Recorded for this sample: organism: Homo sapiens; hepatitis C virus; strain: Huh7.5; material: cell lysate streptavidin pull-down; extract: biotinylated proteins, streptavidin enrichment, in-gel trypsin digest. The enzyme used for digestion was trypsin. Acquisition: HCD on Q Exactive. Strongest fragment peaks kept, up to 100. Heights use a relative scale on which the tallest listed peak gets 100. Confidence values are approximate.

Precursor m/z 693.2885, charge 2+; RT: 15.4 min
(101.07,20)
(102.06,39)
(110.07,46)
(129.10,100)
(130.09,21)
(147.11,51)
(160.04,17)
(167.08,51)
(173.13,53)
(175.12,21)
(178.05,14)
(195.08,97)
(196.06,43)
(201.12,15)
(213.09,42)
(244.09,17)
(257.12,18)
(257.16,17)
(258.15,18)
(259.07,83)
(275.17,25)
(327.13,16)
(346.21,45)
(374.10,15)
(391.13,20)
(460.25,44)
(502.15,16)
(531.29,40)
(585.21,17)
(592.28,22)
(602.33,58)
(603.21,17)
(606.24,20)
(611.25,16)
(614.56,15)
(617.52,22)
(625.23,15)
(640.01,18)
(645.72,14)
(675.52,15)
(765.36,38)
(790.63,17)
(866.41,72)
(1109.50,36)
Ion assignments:
147.11: y1+
275.17: y2+
346.21: y3+
460.25: y4+
531.29: y5+
602.33: y6+
765.36: y7+
866.41: y8+
1109.50: y10+
129.10: y1-H2O+
130.09: y1-NH3+
257.16: y2-H2O+
258.15: y2-NH3+
213.09: b2-CH4SO+
259.07: b2-H2O+
374.10: b3-H2O+
502.15: b4-H2O+
603.21: b5-H2O+
102.06: a1+
244.09: int. DQ
257.12: int. AAN
391.13: int. M[Oxidation]DQ
101.07: imm(Q)
Peptide candidates:
* EM[Oxidation]DQTM[Dioxidation]AANAQK	90%
Mods: oxidation on M2 and dioxidation on M6
Molecular formula: C52H88N16O24S2
Monoisotopic mass: 1384.5599 Da
Matched intensity: 60%
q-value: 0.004
From protein: UMP-CMP kinase (CMPK1, P30085)
Protein positions: 75-86
Neutral mass: 1384.562 Da
Order not shown by the fragments: E1-M2, D3-Q4